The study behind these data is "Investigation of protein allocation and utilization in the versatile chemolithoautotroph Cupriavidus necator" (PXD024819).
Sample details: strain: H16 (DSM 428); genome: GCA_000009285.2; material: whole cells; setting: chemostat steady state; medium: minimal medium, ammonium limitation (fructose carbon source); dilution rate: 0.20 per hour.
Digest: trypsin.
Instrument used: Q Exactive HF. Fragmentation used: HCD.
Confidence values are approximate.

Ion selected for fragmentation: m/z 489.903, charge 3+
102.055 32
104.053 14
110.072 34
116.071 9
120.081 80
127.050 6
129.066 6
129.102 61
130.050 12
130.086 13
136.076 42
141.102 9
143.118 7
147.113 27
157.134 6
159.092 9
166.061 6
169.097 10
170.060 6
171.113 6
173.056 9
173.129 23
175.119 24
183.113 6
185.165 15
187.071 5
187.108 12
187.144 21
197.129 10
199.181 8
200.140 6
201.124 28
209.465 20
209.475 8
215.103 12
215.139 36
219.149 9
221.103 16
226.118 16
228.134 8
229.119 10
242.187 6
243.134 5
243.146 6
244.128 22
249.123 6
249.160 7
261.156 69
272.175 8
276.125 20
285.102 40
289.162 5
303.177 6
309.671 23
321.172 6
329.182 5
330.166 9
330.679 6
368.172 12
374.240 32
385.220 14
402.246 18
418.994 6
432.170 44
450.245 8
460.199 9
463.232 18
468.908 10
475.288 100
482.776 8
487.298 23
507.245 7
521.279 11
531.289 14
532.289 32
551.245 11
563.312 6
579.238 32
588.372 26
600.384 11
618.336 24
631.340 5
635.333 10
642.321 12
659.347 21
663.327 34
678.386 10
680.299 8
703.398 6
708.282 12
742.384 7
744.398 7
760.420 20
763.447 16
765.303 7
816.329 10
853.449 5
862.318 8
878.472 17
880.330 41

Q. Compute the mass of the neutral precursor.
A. (m/z − 1.00728) × 3 = 1466.687 Da.

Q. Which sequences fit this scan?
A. M(ox)HFFEGDITINK (99%)

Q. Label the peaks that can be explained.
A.
102.055: E immonium
104.053: M immonium
110.072: H immonium
120.081: F immonium
129.102: y_1-H2O
130.086: y_1-NH3
147.113: y_1
221.103: b_2-CH4SO
243.146: y_2-H2O
244.128: y_2-NH3
261.156: y_2
285.102: b_2
329.182: int(TIN)
330.166: int(DIT)
368.172: b_3-CH4SO
374.240: y_3
432.170: b_3
475.288: y_4
551.245: a_4
579.238: b_4
588.372: y_5
703.398: y_6
708.282: b_5
760.420: y_7
765.303: b_6
816.329: b_7-CH4SO
862.318: b_7-H2O
880.330: b_7

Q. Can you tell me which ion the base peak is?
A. Peak at m/z 475.288, assigned y_4: the last 4 residues (TINK), charge 1+.

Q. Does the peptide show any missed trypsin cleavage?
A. None.

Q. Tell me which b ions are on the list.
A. b2, b3, b4, b5, b6 and b7.